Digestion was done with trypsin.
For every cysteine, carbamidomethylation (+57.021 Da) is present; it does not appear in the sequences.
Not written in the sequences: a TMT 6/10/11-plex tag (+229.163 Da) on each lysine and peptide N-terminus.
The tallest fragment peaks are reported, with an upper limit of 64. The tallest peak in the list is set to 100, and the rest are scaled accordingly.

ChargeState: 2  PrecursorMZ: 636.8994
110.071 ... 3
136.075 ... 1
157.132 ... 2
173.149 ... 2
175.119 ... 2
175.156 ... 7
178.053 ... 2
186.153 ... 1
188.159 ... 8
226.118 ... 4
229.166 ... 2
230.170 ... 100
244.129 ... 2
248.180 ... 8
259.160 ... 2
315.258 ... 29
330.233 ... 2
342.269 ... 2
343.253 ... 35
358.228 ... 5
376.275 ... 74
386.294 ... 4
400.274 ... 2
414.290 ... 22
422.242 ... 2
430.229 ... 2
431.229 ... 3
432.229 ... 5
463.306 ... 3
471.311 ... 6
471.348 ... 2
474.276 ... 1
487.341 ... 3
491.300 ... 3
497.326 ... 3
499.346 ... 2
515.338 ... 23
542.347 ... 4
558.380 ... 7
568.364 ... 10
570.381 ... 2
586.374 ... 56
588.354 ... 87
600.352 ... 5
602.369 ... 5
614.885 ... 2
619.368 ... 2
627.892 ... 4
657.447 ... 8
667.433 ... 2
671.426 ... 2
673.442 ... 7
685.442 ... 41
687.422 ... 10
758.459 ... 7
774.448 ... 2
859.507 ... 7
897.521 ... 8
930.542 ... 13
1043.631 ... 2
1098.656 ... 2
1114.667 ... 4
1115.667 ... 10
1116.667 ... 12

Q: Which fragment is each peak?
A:
376.275: y1+
491.300: y2+
588.354: y3+
687.422: y4+
758.459: y5+
859.507: y6+
930.542: y7+
343.253: b1+
414.290: b2+
515.338: b3+
586.374: b4+
685.442: b5+
897.521: b7+
474.276: y2-NH3+
497.326: b3-H2O+
568.364: b4-H2O+
667.433: b5-H2O+
315.258: a1+
386.294: a2+
487.341: a3+
558.380: a4+
657.447: a5+
627.892: prec-H2O++
226.118: int. ATA-H2O
244.129: int. ATA
230.170: tag ion

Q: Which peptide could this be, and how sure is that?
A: IATAVPDK
P(correct): 0.99

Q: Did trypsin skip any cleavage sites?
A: None present.

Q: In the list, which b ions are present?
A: b1, b2, b3, b4, b5 and b7.